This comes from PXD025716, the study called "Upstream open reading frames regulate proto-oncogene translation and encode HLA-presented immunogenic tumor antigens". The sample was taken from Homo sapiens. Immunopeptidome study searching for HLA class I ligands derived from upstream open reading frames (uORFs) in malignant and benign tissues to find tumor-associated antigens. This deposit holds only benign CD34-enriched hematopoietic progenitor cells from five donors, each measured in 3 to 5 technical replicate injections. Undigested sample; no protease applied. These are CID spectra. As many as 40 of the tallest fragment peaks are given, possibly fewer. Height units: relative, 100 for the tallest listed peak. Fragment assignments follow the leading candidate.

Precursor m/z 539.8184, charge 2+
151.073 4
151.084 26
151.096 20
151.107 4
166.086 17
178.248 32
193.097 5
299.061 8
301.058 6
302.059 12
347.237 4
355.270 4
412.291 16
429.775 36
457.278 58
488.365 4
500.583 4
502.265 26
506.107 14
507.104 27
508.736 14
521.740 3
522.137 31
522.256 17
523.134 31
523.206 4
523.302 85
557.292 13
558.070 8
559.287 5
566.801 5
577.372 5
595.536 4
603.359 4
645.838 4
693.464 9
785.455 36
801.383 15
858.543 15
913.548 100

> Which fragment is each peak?
166.086 → y1
577.372 → y5
858.543 → y8
429.775 → y8^2
502.265 → b5
559.287 → b6
785.455 → b8
913.548 → b9
457.278 → b9^2
193.097 → a2
355.270 → LLK internal
412.291 → GLLK internal

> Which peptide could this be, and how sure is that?
  GYPALGLLKF - 99%

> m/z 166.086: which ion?
m/z 166.086 is due to y1, that is, the last residue (F), charge 1+.

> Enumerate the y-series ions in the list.
y1, y5 and y8.